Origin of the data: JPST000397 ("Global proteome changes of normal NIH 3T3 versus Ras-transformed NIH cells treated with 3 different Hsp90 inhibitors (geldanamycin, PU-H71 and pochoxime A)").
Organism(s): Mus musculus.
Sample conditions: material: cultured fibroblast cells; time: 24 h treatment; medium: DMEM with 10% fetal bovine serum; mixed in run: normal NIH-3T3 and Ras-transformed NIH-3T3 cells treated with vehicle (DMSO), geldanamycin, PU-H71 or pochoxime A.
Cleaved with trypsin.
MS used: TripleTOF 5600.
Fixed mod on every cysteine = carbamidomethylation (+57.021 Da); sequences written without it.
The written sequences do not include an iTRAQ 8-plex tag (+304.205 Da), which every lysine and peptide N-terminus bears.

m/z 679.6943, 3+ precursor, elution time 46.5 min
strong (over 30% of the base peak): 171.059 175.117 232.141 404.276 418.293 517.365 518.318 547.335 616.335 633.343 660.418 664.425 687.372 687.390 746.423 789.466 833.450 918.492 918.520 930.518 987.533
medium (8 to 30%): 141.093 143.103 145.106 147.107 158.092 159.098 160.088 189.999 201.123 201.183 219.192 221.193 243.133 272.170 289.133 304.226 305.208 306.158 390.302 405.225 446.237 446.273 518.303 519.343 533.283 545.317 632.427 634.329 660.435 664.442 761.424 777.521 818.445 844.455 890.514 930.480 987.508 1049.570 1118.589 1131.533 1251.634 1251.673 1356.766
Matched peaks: 175.117 (y(1)), 232.141 (y(2)), 446.237 (y(4)), 616.335 (y(6)), 687.372 (y(7)), 1131.533 (y(11)), 404.276 (b(1)), 517.365 (b(2)), 664.442 (b(3)), 777.521 (b(4)), 1251.634 (b(8)), 158.092 (y(1)-NH3), 1118.589 (b(7)-H2O)
Peptide call: VIFLEDDDVAAVVDGR - 99%
Theoretical neutral mass: 2036.0733 Da | Mass error: -6.0 ppm | Share of listed intensity explained: 27% | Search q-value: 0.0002 | Taxon: Mus musculus | Observed mass: 2036.061 Da | Order not fixed by the main ion series: A11-V12, V13-D14
Apparently also in the isolation window: IELEEMGPSLDLVMR/3 at m/z 679.36, with 306.158 (y(2)), 405.225 (y(3)), 633.343 (y(5)), 746.423 (y(6)), 789.466 (b(4)), 833.450 (y(7)), 987.533 (y(9))